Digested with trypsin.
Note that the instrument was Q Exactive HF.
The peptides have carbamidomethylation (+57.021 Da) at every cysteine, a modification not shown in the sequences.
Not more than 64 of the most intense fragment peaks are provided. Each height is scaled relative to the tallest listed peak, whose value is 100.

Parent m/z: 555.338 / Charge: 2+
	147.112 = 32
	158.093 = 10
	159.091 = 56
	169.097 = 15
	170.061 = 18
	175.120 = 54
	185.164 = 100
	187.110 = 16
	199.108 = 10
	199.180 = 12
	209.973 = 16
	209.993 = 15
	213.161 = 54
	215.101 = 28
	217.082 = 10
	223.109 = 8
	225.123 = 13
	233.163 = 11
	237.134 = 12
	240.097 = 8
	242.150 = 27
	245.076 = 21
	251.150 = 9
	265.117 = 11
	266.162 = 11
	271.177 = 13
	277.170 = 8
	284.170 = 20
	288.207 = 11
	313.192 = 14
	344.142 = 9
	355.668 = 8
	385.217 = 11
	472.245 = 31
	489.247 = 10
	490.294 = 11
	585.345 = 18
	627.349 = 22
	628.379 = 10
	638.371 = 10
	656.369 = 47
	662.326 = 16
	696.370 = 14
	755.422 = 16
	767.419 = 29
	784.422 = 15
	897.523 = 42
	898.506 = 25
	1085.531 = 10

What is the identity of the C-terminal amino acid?
Lysine, symbol K.

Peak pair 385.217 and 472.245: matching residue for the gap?
The distance between the peaks is 87.028, which fits the residue mass of serine (S), 87.032.

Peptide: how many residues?
Residue count: 10.

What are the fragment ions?
147.112 y1 | 185.164 a2 | 213.161 b2 | 242.150 int. LQ | 284.170 y2 | 385.217 y3 | 472.245 y4 | 585.345 y5 | 638.371 y6-H2O | 656.369 y6 | 767.419 y7-NH3 | 784.422 y7 | 897.523 y8

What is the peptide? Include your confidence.
LVLQAISTHK
Match confidence: 0.99
Runners-up: nothing close

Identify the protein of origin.
Testis-specific H1 histone (H1-7, Q75WM6), residues 63 to 72.

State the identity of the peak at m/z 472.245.
You are looking at y4 at m/z 472.245, which corresponds to the last 4 residues (STHK), charge 1+.

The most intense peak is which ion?
The m/z 185.164 peak is a2, meaning the first 2 residues (LV), charge 1+, minus CO.